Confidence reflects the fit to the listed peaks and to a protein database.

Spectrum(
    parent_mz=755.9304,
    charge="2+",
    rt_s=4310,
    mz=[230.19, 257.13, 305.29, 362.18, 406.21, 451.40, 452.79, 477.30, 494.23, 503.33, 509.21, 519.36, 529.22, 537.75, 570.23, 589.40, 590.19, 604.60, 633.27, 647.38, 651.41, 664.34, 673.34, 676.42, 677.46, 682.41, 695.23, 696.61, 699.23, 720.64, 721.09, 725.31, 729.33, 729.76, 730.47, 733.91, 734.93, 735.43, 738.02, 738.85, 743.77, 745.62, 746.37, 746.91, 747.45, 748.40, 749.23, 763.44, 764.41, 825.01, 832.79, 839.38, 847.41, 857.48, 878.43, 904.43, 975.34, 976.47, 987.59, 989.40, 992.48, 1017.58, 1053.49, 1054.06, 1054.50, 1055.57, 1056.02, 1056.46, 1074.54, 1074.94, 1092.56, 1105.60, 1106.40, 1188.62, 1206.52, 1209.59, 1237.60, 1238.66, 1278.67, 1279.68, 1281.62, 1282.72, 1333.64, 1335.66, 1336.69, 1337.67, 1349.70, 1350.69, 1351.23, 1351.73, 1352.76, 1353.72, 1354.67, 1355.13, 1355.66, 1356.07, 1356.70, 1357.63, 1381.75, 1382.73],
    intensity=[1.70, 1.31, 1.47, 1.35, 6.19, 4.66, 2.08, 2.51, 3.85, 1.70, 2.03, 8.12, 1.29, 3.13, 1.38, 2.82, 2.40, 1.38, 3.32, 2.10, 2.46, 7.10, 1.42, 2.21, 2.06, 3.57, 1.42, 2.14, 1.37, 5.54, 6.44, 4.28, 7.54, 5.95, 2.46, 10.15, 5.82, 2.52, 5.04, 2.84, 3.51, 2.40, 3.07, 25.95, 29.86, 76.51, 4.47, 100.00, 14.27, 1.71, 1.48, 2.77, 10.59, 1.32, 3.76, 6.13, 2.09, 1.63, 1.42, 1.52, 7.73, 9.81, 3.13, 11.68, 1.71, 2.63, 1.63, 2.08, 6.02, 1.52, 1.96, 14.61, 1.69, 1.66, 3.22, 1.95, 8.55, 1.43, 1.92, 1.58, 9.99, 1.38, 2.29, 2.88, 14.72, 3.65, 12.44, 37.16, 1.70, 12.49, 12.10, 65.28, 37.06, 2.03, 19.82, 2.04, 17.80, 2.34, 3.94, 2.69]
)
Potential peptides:
1. [TMTpro]-TLNDVGLGYVR [99%]
Modifications: a TMTpro tag on the N-terminus | Formula: C61[13C]7H112N16[15N]2O20 | Theoretical neutral mass: 1509.8476 Da | Precursor mass error: -0.9 ppm | Share of listed intensity explained: 44% | Cleavages seen: 10 of 10 | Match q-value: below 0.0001 | From protein: UvrABC system protein A (uvrA, A0A291Q5X3) | Taxon: Streptomyces formicae | Precursor neutral mass: 1509.846 Da
Peak annotations: 406.21 -> b1+; 477.30 -> y4-NH3+; 494.23 -> y4+; 519.36 -> b2+; 633.27 -> b3+; 647.38 -> y6-NH3+; 664.34 -> y6+; 746.37 -> y7-NH3+; 746.91 -> precursor-H2O++; 748.40 -> b4+; 749.23 -> b4+ iso1; 763.44 -> y7+; 764.41 -> y7+ iso1; 847.41 -> b5+; 878.43 -> y8+; 904.43 -> b6+; 992.48 -> y9+; 1017.58 -> b7+; 1074.54 -> b8+; 1105.60 -> y10+; 1237.60 -> b9+; 1238.66 -> b9+ iso1; 1336.69 -> b10+; 1337.67 -> b10+ iso1

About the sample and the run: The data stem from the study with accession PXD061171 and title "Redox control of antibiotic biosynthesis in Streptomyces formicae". Taxonomy: Streptomyces formicae. Conditions of this sample: material: whole-cell biomass; medium: SFM agar; time: 5 days growth. Proteolysis: trypsin. Fragmentation by CID; spectra measured on Orbitrap Eclipse. Fragment masses are of low resolution, good to about 0.5 m/z.